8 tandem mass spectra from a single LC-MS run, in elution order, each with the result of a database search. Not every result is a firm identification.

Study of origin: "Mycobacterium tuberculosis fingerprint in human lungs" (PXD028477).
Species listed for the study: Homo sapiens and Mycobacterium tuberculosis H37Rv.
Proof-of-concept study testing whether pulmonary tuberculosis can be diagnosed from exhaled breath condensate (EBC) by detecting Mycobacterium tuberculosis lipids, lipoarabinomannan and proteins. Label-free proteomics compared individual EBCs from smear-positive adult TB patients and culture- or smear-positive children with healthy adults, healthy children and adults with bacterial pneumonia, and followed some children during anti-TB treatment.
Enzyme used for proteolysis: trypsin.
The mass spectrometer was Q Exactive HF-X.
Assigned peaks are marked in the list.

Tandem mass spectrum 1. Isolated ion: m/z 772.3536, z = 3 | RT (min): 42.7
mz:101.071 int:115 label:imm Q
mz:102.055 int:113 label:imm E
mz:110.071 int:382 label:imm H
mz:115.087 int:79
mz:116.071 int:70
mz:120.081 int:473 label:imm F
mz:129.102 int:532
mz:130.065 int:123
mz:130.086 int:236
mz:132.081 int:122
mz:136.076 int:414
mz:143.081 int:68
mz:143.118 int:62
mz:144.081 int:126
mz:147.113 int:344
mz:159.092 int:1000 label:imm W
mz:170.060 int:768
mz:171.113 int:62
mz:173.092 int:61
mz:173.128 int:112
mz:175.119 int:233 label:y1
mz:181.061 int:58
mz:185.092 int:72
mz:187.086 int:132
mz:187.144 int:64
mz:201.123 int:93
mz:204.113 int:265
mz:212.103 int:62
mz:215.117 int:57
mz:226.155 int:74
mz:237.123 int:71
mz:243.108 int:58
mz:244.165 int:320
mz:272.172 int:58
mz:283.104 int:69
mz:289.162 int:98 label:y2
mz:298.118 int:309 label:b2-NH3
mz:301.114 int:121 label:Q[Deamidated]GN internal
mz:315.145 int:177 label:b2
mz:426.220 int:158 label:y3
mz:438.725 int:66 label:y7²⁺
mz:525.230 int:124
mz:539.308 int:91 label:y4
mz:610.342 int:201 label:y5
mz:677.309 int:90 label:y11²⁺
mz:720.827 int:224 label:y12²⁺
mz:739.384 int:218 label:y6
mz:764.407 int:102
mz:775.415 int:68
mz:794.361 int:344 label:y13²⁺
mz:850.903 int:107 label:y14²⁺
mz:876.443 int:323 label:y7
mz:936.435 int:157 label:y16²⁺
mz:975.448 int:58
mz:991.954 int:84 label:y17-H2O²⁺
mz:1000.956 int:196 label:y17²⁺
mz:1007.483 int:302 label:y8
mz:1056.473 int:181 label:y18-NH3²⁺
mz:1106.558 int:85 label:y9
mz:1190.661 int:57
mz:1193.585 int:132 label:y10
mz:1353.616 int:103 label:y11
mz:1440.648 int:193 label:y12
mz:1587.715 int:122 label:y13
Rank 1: WQQ[Deamidated]GNIFSC[Carbamidomethyl]SVMHEALHNR
Posterior probability: 0.95
Elemental formula: C99H147N31O30S2
Theoretical neutral mass: 2314.0372 Da
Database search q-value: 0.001
Residues whose order the peaks leave open: W1-Q2, G4-N5

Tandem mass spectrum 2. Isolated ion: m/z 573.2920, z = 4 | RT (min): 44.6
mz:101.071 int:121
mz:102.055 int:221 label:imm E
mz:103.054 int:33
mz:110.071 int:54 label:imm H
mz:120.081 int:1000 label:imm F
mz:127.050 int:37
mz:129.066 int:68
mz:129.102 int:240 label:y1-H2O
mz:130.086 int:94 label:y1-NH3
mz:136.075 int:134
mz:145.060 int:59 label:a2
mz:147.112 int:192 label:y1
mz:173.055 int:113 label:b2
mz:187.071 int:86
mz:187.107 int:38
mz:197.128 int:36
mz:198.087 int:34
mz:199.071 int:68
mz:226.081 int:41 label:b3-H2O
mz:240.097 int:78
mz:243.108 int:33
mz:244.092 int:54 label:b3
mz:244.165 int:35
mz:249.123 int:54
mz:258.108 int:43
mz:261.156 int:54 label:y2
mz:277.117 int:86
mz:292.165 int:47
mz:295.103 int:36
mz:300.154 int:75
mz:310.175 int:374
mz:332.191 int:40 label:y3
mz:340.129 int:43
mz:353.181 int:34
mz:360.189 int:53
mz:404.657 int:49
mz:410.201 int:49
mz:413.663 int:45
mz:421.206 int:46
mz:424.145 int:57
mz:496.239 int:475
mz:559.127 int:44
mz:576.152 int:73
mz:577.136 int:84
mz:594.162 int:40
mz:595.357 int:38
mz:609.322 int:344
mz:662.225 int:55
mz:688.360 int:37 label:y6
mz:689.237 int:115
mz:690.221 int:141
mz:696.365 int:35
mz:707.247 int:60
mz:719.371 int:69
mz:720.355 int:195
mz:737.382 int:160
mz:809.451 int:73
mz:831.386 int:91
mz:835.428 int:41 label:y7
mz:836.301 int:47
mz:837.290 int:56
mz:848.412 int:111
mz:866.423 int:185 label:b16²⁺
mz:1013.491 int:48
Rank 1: DGAGDVAFVK[Carbamidomethyl]HSTIFENLANK
Posterior probability: 0.25
Other possibilities: DGAGDVAFVKH[Carbamidomethyl]STIFENLANK, 0.05

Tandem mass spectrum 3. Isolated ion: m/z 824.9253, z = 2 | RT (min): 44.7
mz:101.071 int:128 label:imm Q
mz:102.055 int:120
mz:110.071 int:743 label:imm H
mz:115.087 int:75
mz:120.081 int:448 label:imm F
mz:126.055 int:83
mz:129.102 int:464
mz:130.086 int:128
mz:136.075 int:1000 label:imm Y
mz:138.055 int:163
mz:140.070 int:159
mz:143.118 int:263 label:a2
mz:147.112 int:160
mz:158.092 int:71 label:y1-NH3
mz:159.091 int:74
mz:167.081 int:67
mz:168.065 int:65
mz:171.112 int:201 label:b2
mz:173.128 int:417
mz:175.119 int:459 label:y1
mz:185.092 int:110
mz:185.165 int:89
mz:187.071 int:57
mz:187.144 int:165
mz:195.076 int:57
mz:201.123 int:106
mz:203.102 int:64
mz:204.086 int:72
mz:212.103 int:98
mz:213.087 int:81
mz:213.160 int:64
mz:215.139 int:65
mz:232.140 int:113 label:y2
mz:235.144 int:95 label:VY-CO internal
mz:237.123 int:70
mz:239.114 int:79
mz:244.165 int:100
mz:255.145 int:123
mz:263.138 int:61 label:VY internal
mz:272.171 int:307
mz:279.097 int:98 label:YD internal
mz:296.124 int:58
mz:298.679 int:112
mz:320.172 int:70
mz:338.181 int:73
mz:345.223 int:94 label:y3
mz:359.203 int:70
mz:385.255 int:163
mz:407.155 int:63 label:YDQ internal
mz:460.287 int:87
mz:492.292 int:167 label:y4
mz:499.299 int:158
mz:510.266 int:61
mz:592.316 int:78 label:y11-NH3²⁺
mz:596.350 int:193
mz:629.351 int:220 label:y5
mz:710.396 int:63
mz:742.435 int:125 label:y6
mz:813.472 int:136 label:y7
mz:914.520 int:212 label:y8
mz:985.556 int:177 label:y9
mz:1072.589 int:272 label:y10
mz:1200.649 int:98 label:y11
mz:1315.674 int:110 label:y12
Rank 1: AVYDQSATALHFLGR
Posterior probability: 0.99
Elemental formula: C74H113N21O22
Theoretical neutral mass: 1647.8369 Da
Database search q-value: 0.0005
Residues whose order the peaks leave open: A1-V2

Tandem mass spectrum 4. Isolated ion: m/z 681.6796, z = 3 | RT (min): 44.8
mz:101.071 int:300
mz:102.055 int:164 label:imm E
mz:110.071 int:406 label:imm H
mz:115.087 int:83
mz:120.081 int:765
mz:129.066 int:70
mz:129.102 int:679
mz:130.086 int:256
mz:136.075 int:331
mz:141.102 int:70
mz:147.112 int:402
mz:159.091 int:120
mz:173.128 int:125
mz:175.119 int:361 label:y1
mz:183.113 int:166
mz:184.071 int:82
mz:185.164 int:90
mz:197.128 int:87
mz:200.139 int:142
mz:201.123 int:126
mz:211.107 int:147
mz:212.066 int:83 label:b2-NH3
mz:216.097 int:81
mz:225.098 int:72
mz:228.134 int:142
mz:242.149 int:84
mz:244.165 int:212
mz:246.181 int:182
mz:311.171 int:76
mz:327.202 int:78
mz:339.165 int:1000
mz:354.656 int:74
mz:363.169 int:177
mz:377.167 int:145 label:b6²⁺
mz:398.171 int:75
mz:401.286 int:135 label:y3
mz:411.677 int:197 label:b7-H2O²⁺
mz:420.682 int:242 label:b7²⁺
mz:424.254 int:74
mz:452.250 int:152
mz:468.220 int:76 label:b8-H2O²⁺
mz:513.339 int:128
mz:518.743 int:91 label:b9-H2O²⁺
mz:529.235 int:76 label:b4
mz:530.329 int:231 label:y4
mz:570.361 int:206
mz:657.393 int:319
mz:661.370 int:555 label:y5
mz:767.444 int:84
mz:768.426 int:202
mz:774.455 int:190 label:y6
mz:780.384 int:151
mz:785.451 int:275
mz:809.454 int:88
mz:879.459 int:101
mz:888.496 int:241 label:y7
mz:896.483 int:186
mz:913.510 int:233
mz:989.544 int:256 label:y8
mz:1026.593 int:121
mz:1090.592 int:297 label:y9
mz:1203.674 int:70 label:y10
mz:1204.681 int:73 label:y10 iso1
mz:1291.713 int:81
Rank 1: NNK[Carbamidomethyl]DSHSLTTNIMEILR
Posterior probability: 0.60
Other possibilities: [Carbamidomethyl]-NNKDSHSLTTNIMEILR, 0.05

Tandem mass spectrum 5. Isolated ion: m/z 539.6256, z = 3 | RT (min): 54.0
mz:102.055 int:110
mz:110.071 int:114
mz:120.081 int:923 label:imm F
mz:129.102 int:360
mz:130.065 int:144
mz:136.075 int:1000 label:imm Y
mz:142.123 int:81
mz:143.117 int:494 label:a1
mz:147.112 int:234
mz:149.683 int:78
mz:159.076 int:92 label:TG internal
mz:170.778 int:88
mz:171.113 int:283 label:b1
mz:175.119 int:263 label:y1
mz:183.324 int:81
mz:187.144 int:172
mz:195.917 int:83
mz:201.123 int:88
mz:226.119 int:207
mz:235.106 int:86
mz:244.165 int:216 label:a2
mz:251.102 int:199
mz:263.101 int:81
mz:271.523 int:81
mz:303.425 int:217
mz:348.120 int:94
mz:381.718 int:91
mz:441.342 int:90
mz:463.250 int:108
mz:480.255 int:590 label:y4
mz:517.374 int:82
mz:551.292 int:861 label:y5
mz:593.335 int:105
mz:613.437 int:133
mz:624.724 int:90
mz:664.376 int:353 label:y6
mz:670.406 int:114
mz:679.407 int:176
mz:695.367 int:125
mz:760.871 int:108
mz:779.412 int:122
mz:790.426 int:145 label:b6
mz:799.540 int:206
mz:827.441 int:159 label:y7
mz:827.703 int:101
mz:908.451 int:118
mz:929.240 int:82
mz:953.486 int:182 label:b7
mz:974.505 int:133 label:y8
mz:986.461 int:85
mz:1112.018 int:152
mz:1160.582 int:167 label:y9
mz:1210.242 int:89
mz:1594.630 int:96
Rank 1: [Carbamidomethyl]-ITGKWFYIASAFR
Posterior probability: 0.55
Other possibilities: ITGK[Carbamidomethyl]WFYIASAFR, 0.35

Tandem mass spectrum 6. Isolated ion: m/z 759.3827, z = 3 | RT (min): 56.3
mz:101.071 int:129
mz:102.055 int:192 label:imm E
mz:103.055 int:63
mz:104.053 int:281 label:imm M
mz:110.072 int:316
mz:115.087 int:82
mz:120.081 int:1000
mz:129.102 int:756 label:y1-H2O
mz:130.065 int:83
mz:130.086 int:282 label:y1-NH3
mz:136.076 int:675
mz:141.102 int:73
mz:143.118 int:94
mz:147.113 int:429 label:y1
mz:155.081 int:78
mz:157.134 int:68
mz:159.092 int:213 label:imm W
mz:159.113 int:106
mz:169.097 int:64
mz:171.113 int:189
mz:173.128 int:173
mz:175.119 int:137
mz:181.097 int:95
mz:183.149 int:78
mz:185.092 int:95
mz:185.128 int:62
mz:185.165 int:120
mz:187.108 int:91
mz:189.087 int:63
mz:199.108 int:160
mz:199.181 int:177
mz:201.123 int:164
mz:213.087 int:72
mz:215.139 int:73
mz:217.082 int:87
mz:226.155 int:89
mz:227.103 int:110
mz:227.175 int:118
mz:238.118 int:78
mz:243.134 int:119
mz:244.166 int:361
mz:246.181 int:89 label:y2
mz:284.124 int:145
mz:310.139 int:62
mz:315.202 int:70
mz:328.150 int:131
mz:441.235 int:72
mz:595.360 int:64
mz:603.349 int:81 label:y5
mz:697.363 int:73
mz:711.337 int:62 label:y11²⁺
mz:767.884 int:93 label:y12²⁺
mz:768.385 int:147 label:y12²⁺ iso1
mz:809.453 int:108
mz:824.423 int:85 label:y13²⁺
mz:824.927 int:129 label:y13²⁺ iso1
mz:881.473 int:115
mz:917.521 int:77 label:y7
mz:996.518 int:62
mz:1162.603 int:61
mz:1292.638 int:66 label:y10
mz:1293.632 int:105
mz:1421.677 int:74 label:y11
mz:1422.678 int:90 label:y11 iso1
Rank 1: MGPTELLIEMEDWKGDK[Carbamidomethyl]VK
Posterior probability: 0.35

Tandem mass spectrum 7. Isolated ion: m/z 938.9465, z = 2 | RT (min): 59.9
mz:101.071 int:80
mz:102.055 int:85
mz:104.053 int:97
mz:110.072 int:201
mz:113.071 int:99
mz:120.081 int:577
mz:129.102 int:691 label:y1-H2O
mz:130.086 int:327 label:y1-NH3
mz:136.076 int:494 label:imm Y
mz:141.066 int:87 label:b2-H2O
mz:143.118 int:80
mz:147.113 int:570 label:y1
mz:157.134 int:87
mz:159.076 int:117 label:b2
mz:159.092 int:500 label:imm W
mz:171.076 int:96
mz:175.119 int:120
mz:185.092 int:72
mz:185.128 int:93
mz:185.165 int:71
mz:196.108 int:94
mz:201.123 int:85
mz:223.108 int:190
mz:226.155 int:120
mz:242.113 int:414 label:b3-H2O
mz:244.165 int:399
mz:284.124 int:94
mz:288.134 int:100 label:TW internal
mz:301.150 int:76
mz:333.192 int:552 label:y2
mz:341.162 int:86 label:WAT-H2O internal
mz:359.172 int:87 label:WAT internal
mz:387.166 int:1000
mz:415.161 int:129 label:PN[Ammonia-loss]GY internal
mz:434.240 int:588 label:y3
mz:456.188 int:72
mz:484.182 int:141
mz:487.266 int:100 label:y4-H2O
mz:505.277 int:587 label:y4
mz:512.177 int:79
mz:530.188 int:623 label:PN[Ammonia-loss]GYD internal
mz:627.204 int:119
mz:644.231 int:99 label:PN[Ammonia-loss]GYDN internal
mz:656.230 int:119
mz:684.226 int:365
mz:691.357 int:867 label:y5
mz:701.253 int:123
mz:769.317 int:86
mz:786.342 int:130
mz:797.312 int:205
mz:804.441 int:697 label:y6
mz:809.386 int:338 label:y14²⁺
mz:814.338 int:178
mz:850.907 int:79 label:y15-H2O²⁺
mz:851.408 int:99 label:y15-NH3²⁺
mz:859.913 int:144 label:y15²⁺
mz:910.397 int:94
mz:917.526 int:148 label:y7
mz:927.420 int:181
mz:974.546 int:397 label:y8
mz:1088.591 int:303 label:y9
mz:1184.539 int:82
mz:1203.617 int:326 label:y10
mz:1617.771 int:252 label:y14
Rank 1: ASTPN[Ammonia-loss]GYDNGIIWATWK
Posterior probability: 0.70

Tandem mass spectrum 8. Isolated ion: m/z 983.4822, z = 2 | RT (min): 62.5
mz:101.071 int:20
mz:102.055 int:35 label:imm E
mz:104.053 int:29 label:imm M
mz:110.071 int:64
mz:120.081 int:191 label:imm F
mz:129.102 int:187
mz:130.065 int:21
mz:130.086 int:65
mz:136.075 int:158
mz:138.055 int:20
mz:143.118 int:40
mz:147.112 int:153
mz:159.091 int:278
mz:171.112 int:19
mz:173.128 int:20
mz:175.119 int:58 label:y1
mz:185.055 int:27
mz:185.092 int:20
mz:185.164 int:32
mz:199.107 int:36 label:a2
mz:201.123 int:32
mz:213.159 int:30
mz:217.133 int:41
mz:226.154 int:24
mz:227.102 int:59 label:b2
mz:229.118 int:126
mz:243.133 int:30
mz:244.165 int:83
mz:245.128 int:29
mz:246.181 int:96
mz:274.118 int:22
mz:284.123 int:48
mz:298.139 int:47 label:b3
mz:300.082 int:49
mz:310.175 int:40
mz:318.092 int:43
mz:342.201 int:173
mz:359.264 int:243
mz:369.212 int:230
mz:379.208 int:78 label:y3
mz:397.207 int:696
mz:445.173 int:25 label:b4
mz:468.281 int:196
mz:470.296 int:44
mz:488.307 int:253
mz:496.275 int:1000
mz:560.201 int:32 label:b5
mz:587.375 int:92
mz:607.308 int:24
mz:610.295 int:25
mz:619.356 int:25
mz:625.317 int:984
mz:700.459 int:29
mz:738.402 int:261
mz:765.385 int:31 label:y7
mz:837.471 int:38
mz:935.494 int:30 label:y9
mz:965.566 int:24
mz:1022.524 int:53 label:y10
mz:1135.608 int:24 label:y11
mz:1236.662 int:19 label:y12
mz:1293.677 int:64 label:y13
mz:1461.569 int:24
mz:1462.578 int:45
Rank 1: PEAM[Oxidation]DLGTLSGIGTLDGFR
Posterior probability: 0.90
Elemental formula: C84H136N22O30S
Theoretical neutral mass: 1964.9513 Da
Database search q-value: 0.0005
Residues whose order the peaks leave open: P1-E2, G11-I12, G13-D16, G17-F18